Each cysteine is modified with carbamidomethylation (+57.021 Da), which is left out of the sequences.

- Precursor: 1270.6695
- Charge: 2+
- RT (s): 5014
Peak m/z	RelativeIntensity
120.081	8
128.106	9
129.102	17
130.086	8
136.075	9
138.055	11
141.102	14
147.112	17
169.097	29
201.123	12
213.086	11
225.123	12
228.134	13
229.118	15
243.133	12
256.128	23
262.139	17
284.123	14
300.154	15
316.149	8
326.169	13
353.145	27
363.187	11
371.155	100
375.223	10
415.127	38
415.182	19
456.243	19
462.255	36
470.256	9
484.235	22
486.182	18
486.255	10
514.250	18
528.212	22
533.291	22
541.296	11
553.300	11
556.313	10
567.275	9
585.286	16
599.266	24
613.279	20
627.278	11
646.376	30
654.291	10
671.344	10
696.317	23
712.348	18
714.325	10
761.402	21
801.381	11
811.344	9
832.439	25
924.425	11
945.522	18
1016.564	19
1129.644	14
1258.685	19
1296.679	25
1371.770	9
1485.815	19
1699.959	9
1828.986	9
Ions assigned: 129.102 [y(1)-H2O]; 130.086 [y(1)-NH3]; 147.112 [y(1)]; 201.123 [a(2)]; 229.118 [b(2)]; 256.128 [int(PAS)]; 262.139 [y(2)]; 284.123 [int(DPA)]; 300.154 [int(LAD)]; 316.149 [int(SDI)]; 326.169 [b(3)]; 371.155 [int(DPAS)]; 375.223 [y(3)]; 456.243 [a(5)]; 462.255 [y(4)]; 470.256 [int(INIE)]; 484.235 [b(5)]; 533.291 [y(5)]; 599.266 [b(6)]; 613.279 [int(PASDIE)]; 646.376 [y(6)]; 712.348 [b(7)]; 761.402 [y(7)]; 832.439 [y(8)]; 924.425 [b(9)-H2O]; 945.522 [y(9)]; 1016.564 [y(10)]; 1129.644 [y(11)]; 1258.685 [y(12)]; 1371.770 [y(13)]; 1485.815 [y(14)]; 1828.986 [y(17)]
Putative peptide: IDPASDIETINIELALADLASLDK
Confidence: confident, 99%
Close rivals: none
Modified residues: none; Elemental formula: C111H186N26O41; Theoretical neutral mass: 2539.3269 Da; Precursor mass error: -1.0 ppm; Explained intensity: 58%; Cleavages seen: 19 of 23; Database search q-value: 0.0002; Organism: Treponema denticola; Measured neutral mass: 2539.324 Da

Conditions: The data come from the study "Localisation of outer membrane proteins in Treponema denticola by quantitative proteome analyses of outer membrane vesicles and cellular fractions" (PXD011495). Species: Treponema denticola ATCC 35405. Sample details: strain: ATCC 35405. Digest: trypsin. Run on Q Exactive.